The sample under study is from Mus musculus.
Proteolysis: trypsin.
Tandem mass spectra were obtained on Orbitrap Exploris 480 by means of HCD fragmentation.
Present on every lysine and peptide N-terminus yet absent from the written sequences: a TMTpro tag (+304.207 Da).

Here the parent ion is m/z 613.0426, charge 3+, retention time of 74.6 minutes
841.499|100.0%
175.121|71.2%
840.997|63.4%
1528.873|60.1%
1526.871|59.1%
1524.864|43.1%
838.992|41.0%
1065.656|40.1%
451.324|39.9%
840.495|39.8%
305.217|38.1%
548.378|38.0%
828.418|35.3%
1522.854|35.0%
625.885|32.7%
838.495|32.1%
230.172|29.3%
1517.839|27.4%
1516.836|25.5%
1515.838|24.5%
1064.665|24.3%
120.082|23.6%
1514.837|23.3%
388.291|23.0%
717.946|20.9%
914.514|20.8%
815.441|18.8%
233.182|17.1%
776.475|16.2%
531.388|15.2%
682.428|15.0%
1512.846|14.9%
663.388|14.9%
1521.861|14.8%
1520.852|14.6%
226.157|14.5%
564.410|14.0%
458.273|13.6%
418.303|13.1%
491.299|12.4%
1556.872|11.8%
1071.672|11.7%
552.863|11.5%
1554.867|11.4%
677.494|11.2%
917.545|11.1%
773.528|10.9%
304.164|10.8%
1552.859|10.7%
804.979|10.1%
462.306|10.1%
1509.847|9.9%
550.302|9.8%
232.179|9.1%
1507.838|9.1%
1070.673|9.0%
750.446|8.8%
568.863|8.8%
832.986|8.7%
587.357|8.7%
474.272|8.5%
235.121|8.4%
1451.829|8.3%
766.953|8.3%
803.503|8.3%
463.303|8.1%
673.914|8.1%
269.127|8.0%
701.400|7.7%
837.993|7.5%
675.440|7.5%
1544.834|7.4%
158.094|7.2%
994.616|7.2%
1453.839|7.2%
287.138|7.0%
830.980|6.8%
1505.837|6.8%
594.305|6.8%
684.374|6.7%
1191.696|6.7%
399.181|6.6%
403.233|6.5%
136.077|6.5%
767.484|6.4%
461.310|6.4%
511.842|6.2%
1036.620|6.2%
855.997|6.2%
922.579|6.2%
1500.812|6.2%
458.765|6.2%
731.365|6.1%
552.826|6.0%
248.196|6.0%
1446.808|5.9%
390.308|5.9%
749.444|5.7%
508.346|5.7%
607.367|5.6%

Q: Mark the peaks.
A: 175.121 y1; 304.164 y2; 403.233 y3; 474.272 y4; 587.357 y5; 701.400 y6; 815.441 y7; 914.514 y8; 673.914 y9^2; 491.299 b1; 462.306 b2^2; 511.842 b3^2; 568.863 b4^2; 625.885 b5^2; 682.428 b6^2; 717.946 b7^2; 767.484 b8^2; 158.094 y1-NH3; 287.138 y2-NH3; 684.374 y6-NH3; 463.303 a1; 607.367 precursor-NH3^3; 305.217 whole tag

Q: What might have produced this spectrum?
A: {"WKVNNLAVER": "near certain, 99%"}

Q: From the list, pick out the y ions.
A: y1, y2, y3, y4, y5, y6, y7, y8 and y9.

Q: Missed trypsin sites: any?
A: 1, namely after K2.

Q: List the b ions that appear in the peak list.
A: b1, b2, b3, b4, b5, b6, b7 and b8.